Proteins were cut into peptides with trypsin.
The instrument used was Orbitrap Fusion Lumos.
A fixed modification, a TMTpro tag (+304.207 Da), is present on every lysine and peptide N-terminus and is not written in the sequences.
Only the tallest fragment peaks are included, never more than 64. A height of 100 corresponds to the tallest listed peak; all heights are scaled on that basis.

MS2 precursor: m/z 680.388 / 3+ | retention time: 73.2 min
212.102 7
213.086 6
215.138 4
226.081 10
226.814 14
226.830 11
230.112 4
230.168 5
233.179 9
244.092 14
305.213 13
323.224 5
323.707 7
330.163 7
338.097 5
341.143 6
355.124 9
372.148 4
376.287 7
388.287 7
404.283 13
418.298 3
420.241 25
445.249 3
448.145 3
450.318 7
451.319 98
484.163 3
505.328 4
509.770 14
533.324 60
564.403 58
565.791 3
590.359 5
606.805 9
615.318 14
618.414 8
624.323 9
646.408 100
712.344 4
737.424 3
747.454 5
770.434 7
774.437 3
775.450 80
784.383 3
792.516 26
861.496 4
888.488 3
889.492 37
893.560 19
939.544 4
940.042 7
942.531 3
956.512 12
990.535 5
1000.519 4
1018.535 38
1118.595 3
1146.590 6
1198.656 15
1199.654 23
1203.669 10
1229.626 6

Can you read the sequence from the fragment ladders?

At charge 3+, a precursor m/z of 680.388 gives a neutral mass of 2038.142 Da.

With water plus a proton (19.018) as the starting point, the y ladder from the C-terminus reads:
y1 451.319: +432.301 = K(+304.21)
y2 564.403: +113.084 = L/I
y4 792.516: +228.113 = a gap consistent with D + L/I, or E + V, or M + P
y5 893.560: +101.044 = T
Subtract the last y ion from the whole peptide (MH+): 1145.59 = a gap, left open

Reading the b ions from the N-terminus, with a proton (1.007) as the start:
b1 420.241: +419.234 = D with the terminal +304.21
b2 533.324: +113.083 = L/I
b3 646.408: +113.084 = L/I
b4 775.450: +129.042 = E
b5 889.492: +114.042 = N
b6 1018.535: +129.043 = E
b7 1146.590: +128.055 = Q

That gives DLLENEQT<gap 228.113>LK; these steps do not settle the rest. L stands for leucine or isoleucine, which have the same mass.

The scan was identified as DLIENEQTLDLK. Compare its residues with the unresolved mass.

The gap of 228.113 is LD, calculated 228.111.
Whole peptide: calculated 2038.144 Da, measured 2038.142.

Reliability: 99%
What each peak is: b3 at 646.41, y1 at 451.32, b4 at 775.45, b2 at 533.32, y2 at 564.40, b6 at 1018.54, b5 at 889.49, y4 at 792.52, b1 at 420.24, y5 at 893.56, internal EN at 244.09, cleaved tag at 305.21, internal EN-H2O at 226.08, a3 at 618.41, internal QT-H2O at 212.10, internal TLD at 330.16, b7 at 1146.59, b8-H2O at 1229.63, a6 at 990.54, a4 at 747.45, internal NEQ at 372.15, internal TL at 215.14, b6-H2O at 1000.52, internal QT at 230.11, a2 at 505.33, a5 at 861.50, a7 at 1118.60